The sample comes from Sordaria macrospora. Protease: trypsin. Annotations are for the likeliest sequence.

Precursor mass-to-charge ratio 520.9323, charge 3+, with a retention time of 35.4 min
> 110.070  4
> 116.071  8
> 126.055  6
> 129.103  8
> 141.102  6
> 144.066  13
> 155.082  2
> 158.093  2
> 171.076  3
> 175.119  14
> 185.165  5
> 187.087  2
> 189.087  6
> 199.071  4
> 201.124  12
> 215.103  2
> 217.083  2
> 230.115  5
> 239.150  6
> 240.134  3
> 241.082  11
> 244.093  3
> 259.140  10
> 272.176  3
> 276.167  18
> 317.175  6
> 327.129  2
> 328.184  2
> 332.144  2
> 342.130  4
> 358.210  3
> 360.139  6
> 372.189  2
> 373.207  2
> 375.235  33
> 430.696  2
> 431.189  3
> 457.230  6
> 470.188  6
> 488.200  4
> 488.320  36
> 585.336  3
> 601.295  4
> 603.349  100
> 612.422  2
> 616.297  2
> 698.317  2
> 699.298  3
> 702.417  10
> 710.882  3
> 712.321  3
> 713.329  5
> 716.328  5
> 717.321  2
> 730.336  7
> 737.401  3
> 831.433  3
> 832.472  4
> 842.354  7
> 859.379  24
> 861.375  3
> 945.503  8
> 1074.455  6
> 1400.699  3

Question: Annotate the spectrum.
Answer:
* 175.12 = y1
* 276.17 = y2
* 375.24 = y3
* 488.32 = y4
* 603.35 = y5
* 702.42 = y6
* 945.50 = y8
* 144.07 = b1
* 360.14 = b3
* 488.20 = b4
* 616.30 = b5
* 730.34 = b6
* 859.38 = b7
* 158.09 = y1-NH3
* 259.14 = y2-NH3
* 358.21 = y3-NH3
* 585.34 = y5-H2O
* 1400.70 = y12-NH3
* 241.08 = b2-H2O
* 342.13 = b3-H2O
* 470.19 = b4-H2O
* 712.32 = b6-H2O
* 842.35 = b7-NH3
* 116.07 = a1
* 332.14 = a3
* 189.09 = internal-DT-CO
* 199.07 = internal-DT-H2O
* 201.12 = internal-VT
* 215.10 = internal-VD
* 217.08 = internal-DT
* 230.12 = internal-TQ
* 244.09 = internal-NE
* 372.19 = internal-KNE
* 457.23 = internal-EVDL

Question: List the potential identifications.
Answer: (+42.01)-TDTQKNEVDLVTR 99%